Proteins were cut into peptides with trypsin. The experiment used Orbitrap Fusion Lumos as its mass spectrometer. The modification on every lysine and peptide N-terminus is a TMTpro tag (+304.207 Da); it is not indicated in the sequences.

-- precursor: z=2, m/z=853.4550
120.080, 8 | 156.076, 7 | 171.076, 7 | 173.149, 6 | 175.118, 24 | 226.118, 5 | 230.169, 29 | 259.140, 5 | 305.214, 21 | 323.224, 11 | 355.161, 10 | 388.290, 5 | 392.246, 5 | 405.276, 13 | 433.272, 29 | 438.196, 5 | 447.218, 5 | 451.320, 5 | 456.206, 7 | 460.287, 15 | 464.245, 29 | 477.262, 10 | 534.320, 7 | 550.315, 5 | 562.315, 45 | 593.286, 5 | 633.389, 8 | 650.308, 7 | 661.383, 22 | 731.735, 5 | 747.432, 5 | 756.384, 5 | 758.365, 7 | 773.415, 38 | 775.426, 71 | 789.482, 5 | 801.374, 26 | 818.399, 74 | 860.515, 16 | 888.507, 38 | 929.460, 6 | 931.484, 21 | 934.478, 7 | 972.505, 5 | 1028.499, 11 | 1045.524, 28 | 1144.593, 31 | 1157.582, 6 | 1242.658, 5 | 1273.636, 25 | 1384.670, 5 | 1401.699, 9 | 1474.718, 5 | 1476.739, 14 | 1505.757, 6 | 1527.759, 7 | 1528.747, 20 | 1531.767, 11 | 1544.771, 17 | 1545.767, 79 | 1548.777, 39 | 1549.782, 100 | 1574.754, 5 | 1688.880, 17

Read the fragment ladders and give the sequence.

The neutral mass calculated from the precursor m/z 853.4550 and charge 2+ is 1704.895 Da.

Here is the y series, read from the C-terminus and starting from water plus a proton (19.018):
y1 175.118: +156.100 = R
y? 464.245: +289.127 = unidentified residues
y? 593.286: +129.041 = E
y? 650.308: +57.022 = G
y? 818.399: +168.091 = a gap (could be A + P, in either order)
y? 931.484: +113.085 = L/I
y? 1045.524: +114.040 = N
y? 1144.593: +99.069 = V
y? 1273.636: +129.043 = E
Delta (MH+ - last y): 432.27 = Q with the terminal +304.21

Series: b; read from: N-terminus; start: a proton (1.007):
b1 433.272: +432.265 = Q with the terminal +304.21
b2 562.315: +129.043 = E
b3 661.383: +99.068 = V
b4 775.426: +114.043 = N
b5 888.507: +113.081 = L/I
b? 1242.658: +354.151 = unidentified residues

Partial sequence: QEVNL[gap 168.091]GE[gap 289.127]R. Any L could be I.

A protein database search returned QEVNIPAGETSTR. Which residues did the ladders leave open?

The gap of 168.091 is PA, calculated 168.090.
The gap of 289.127 is TST, calculated 289.127.
The whole peptide comes to 1704.897 Da, against 1704.895 measured.

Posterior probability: 0.99
Assignments: 175.118 y1+, 226.118 int PAG, 259.140 y2-NH3+, 305.214 whole tag, 355.161 int PAGE, 405.276 a1+, 433.272 b1+, 447.218 y4-NH3+, 456.206 int PAGET, 464.245 y4+, 534.320 a2+, 562.315 b2+, 593.286 y5+, 633.389 a3+, 650.308 y6+, 661.383 b3+, 747.432 a4+, 775.426 b4+, 801.374 y8-NH3+, 818.399 y8+, 860.515 a5+, 888.507 b5+, 931.484 y9+, 1028.499 y10-NH3+, 1045.524 y10+, 1144.593 y11+, 1242.658 b9+, 1273.636 y12+